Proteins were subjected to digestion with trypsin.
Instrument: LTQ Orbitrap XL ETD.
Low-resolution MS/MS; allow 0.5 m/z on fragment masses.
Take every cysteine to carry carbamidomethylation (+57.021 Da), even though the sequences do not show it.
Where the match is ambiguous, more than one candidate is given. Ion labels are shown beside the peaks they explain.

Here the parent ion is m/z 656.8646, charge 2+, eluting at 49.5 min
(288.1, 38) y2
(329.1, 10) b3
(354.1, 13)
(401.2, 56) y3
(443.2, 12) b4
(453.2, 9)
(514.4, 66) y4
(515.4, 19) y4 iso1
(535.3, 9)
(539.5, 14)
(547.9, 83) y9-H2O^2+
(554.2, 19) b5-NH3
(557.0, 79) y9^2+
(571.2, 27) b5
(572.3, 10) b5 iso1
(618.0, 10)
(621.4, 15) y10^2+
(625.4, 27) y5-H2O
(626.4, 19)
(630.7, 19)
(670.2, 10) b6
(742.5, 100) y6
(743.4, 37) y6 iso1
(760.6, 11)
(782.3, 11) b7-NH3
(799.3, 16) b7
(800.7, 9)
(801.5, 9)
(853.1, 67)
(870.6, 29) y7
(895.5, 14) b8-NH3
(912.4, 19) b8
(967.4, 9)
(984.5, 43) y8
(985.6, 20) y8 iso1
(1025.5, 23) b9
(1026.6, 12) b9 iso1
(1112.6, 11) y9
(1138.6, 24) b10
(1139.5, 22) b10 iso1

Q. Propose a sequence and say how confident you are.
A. AEQNQVELLIR
Confidence: near certain